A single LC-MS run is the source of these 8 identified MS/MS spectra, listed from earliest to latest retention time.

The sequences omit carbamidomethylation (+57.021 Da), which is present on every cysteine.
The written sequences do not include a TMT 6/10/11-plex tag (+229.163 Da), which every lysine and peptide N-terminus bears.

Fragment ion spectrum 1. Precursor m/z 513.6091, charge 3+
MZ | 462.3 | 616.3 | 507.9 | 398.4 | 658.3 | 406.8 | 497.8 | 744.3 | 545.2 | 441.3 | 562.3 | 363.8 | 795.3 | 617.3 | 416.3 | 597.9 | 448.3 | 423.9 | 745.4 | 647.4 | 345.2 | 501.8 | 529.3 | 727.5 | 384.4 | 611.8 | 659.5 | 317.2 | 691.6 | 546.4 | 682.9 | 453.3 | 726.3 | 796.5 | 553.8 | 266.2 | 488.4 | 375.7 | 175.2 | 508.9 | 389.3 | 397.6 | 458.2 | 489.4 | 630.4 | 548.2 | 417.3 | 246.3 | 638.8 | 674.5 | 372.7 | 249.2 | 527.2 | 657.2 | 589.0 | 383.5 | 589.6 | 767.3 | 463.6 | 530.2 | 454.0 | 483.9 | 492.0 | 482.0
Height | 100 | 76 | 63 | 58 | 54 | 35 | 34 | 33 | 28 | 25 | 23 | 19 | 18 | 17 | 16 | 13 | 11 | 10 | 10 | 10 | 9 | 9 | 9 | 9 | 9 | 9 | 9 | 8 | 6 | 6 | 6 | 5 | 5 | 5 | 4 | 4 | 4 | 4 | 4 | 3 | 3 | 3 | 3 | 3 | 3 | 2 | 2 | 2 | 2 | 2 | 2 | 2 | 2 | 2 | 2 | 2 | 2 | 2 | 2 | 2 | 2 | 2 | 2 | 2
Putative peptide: DLAEHQAEVAAR (confidence 0.99)
Elemental formula: C62[13C]4H108N19[15N]O22
Theoretical neutral mass: 1537.8052 Da
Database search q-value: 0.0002
Measured neutral mass: 1537.805 Da
Ion assignments: {"175.2": "y1+", "317.2": "y3+", "345.2": "b1+", "363.8": "y7-H2O++", "372.7": "y7++", "398.4": "b5++", "416.3": "y4+", "417.3": "y4+ isotope", "441.3": "y8++", "458.2": "b2+", "462.3": "b6++", "497.8": "b7++", "507.9": "precursor-H2O+++", "527.2": "y5-H2O+", "529.3": "b3+", "530.2": "b3+ isotope", "545.2": "y5+", "546.4": "y5+ isotope", "562.3": "b8++", "597.9": "y11++", "611.8": "b9++", "616.3": "y6+", "617.3": "y6+ isotope", "647.4": "b10++", "658.3": "b4+", "682.9": "b11++", "726.3": "y7-H2O+", "744.3": "y7+", "745.4": "y7+ isotope", "795.3": "b5+", "796.5": "b5+ isotope"}

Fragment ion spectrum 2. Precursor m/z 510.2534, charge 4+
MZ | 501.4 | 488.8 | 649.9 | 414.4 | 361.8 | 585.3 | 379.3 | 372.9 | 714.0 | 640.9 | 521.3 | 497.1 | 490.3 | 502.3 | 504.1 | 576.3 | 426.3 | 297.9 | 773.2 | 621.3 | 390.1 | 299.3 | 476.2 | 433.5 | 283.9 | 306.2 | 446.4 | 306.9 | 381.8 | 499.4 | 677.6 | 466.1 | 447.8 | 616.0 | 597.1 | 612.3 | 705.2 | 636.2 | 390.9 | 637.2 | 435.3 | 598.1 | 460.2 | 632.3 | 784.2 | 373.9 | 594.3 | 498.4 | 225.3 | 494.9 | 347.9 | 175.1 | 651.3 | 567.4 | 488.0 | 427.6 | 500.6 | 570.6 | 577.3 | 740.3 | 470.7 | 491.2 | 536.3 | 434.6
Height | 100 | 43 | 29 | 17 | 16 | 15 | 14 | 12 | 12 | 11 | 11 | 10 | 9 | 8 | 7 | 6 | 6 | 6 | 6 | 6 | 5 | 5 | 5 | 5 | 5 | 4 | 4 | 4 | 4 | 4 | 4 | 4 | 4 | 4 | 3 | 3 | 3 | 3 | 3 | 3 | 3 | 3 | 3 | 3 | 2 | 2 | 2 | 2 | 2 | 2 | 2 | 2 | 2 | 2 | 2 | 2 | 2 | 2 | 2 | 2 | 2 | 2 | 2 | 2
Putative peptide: ALPTQEQFDQSDHHR (confidence 0.99)
Elemental formula: C84[13C]4H133N26[15N]O29
Theoretical neutral mass: 2036.9867 Da
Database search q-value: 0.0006
Measured neutral mass: 2036.984 Da
Ion assignments: {"175.1": "y1+", "414.4": "b2+", "490.3": "b7-H2O++", "521.3": "y8++", "585.3": "y9++", "612.3": "b4+", "640.9": "y10-H2O++", "649.9": "y10++", "651.3": "y5+", "714.0": "y11++"}

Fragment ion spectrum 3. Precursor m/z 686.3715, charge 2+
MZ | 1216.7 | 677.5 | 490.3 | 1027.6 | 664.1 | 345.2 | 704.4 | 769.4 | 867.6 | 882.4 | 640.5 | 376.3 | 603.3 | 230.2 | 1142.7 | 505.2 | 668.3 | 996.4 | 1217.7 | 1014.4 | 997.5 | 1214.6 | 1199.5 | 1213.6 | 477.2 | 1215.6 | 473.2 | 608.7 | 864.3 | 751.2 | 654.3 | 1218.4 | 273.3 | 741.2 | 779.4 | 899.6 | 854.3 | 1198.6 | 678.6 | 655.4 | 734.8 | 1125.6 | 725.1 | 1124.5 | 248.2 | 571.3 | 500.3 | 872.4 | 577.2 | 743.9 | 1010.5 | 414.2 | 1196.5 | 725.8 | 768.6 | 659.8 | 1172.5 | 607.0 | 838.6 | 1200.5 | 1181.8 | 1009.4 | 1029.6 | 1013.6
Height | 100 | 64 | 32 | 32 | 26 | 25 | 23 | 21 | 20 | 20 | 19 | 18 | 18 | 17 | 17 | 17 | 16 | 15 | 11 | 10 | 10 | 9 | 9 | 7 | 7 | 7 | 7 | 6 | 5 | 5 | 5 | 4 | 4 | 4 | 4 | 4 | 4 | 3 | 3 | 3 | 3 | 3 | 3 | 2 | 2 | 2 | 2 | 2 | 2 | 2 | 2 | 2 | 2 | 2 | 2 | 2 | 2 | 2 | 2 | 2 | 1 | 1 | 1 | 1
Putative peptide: DCYTINK (confidence 0.99)
Elemental formula: C54[13C]8H100N12[15N]2O18S
Theoretical neutral mass: 1370.7270 Da
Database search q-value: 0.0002
Measured neutral mass: 1370.728 Da
Ion assignments: {"345.2": "b1+", "376.3": "y1+", "473.2": "y2-NH3+", "477.2": "a2+", "490.3": "y2+", "505.2": "b2+", "603.3": "y3+", "668.3": "b3+", "677.5": "precursor-H2O++", "704.4": "y4+", "751.2": "b4-H2O+", "769.4": "b4+", "864.3": "b5-H2O+", "867.6": "y5+", "882.4": "b5+", "996.4": "b6+", "997.5": "b6+ isotope", "1027.6": "y6+"}

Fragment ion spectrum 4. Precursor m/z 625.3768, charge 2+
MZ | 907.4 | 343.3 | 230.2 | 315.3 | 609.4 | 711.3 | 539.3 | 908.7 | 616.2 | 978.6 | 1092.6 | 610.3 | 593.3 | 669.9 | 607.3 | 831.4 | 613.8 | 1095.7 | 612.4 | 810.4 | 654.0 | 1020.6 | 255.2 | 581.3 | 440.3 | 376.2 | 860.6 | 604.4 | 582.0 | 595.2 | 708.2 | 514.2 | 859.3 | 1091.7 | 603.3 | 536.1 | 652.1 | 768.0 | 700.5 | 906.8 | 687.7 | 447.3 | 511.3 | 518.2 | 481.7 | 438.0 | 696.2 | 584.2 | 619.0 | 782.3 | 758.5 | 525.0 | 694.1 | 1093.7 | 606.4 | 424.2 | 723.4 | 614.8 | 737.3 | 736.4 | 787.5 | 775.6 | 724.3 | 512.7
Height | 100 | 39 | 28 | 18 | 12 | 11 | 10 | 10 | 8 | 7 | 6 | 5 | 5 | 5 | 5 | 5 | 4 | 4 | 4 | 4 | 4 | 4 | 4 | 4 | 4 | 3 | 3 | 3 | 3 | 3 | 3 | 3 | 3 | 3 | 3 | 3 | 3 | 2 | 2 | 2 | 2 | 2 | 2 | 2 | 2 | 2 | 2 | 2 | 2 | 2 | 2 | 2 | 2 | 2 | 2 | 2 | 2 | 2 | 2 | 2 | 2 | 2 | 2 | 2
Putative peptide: LPVPSSPAPR (confidence 0.99)
Elemental formula: C54[13C]4H97N14[15N]O15
Theoretical neutral mass: 1248.7393 Da
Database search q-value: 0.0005
Measured neutral mass: 1248.739 Da
Ion assignments: {"315.3": "a1+", "343.3": "b1+ or y3+", "511.3": "a3+", "539.3": "b3+", "616.2": "precursor-H2O++", "711.3": "y7+", "723.4": "b5+", "907.4": "y9+", "978.6": "b8+"}

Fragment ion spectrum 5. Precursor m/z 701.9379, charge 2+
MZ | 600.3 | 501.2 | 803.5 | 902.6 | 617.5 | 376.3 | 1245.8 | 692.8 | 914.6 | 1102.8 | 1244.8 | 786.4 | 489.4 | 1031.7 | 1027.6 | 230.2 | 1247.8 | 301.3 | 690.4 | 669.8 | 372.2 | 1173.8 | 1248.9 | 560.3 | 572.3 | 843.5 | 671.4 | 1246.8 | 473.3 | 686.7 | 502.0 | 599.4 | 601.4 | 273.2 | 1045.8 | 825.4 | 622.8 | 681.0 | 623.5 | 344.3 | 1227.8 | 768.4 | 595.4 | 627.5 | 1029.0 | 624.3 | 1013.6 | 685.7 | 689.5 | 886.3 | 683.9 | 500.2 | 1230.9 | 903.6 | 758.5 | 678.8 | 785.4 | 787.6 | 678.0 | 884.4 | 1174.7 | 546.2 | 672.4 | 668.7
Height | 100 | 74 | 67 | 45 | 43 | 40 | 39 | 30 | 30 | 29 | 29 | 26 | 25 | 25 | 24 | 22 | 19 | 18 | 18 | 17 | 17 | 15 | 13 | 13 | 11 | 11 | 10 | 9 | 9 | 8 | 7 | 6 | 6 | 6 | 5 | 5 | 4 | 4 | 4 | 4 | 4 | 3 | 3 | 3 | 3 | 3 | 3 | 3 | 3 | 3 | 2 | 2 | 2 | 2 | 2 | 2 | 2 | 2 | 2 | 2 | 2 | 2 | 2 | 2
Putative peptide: AAEVVSGALK (confidence 0.99)
Elemental formula: C57[13C]8H113N13[15N]2O18
Theoretical neutral mass: 1401.8597 Da
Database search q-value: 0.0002
Measured neutral mass: 1401.861 Da
Ion assignments: {"273.2": "a1+", "301.3": "b1+", "344.3": "a2+", "372.2": "b2+", "376.3": "y1+", "473.3": "a3+", "489.4": "y2+", "501.2": "b3+", "560.3": "y3+", "572.3": "a4+", "599.4": "y4-H2O+", "600.3": "b4+", "601.4": "b4+ isotope", "617.5": "y4+", "692.8": "precursor-H2O++", "758.5": "a6+", "768.4": "b6-H2O+", "786.4": "b6+", "787.6": "b6+ isotope", "803.5": "y6+", "825.4": "b7-H2O+", "843.5": "b7+", "902.6": "y7+", "903.6": "y7+ isotope", "914.6": "b8+", "1013.6": "y8-H2O+", "1027.6": "b9+", "1031.7": "y8+", "1102.8": "y9+"}

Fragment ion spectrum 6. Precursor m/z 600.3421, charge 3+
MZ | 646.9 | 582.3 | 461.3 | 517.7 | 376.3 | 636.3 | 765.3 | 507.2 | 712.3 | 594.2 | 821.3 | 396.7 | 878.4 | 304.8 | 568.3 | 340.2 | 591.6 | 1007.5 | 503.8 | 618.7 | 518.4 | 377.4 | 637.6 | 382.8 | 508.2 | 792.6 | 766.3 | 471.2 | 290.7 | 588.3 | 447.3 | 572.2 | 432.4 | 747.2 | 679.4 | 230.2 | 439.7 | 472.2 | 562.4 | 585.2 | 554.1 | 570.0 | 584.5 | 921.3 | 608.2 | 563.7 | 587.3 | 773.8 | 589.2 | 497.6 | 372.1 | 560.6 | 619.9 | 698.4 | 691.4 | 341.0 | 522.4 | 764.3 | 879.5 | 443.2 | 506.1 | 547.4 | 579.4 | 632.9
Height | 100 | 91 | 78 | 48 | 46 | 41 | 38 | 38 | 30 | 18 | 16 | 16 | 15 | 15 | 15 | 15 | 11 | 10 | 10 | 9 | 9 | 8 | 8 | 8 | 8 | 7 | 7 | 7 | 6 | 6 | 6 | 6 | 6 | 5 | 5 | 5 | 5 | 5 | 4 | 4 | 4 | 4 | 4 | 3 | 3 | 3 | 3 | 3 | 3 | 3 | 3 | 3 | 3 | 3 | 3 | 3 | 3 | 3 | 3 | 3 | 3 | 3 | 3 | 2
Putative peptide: QIHAIELEEMK (confidence 0.99)
Elemental formula: C74[13C]8H137N17[15N]2O23S
Theoretical neutral mass: 1798.0065 Da
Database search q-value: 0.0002
Measured neutral mass: 1798.004 Da
Ion assignments: {"304.8": "b3++", "340.2": "b4++", "376.3": "y1+", "377.4": "y1+ isotope", "396.7": "b5++", "439.7": "y5++", "461.3": "b6++", "471.2": "b2+", "507.2": "y2+", "508.2": "y2+ isotope", "517.7": "b7++", "582.3": "b8++", "594.2": "precursor-H2O+++", "608.2": "b3+", "636.3": "y3+", "646.9": "b9++", "679.4": "b4+", "712.3": "b10++", "765.3": "y4+", "766.3": "y4+ isotope", "792.6": "b5+", "878.4": "y5+", "879.5": "y5+ isotope", "1007.5": "y6+"}

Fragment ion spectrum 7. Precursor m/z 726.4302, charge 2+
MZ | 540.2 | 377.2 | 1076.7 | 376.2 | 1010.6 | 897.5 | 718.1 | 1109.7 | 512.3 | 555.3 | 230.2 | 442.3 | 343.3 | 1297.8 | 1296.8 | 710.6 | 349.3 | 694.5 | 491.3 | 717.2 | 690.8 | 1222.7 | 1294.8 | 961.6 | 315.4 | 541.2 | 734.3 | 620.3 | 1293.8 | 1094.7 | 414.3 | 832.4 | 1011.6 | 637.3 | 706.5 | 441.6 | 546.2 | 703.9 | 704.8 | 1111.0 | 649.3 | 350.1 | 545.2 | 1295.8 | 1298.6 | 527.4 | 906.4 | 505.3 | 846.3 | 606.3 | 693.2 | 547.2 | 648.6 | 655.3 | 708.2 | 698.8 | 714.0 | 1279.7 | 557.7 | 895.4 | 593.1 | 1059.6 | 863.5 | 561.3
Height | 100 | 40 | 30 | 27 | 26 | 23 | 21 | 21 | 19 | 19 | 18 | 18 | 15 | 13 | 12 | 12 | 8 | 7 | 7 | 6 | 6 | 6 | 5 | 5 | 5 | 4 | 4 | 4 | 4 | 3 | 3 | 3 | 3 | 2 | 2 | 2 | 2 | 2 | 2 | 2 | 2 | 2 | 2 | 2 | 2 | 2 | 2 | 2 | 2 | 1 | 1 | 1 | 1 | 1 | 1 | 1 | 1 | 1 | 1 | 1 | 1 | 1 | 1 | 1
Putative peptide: LVFQETEK (confidence 0.98)
Elemental formula: C61[13C]8H112N12[15N]2O19
Theoretical neutral mass: 1450.8437 Da
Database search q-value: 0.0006
Measured neutral mass: 1450.846 Da
Ion assignments: {"315.4": "a1+", "343.3": "b1+", "376.2": "y1+", "414.3": "a2+", "442.3": "b2+", "555.3": "y7++", "1010.6": "y6+", "1011.6": "y6+ isotope", "1076.7": "b7+", "1109.7": "y7+"}

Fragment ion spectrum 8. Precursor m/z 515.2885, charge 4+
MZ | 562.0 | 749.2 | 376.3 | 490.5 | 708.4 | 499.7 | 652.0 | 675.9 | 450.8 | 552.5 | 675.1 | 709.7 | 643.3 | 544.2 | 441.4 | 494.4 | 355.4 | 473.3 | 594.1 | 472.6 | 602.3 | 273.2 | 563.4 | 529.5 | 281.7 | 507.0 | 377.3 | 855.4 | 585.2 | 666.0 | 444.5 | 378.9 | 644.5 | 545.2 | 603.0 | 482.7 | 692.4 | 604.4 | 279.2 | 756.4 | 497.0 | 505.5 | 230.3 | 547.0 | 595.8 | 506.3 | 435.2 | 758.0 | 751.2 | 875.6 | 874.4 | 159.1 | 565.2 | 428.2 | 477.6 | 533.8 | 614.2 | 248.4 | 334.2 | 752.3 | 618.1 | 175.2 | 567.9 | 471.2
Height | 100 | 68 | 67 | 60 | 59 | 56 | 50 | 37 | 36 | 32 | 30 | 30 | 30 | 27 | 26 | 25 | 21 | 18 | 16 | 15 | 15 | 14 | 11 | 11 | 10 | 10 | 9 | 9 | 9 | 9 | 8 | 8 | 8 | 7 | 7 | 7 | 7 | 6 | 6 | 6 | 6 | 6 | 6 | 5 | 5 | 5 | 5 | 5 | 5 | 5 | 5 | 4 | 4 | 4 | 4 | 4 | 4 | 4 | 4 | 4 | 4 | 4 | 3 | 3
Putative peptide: GADAVLVHHGYFWK (confidence 0.99)
Elemental formula: C93[13C]8H146N22[15N]2O22
Theoretical neutral mass: 2057.1253 Da
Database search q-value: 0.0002
Measured neutral mass: 2057.125 Da
Ion assignments: {"159.1": "imm(W)", "281.7": "y2++", "355.4": "y3++", "376.3": "y1+", "377.3": "y1+ isotope", "450.8": "b11+++", "472.6": "y9+++", "473.3": "b3+", "497.0": "b8++", "499.7": "b12+++", "529.5": "y11+++", "544.2": "b4+", "545.2": "b4+ isotope", "594.1": "b10++", "602.3": "y7++", "643.3": "b5+", "644.5": "b5+ isotope", "652.0": "y8++", "675.1": "b11++", "692.4": "y3-NH3+", "708.4": "y9++", "749.2": "b12++", "756.4": "b6+", "758.0": "y10++", "855.4": "b7+ or y4-NH3+"}

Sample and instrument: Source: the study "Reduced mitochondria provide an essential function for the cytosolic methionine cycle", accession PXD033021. The sample originates from Paratrimastix pyriformis. The digestion used trypsin. How were the spectra acquired? On Orbitrap Fusion, using CID. The fragment scans are low resolution (about ±0.5 m/z).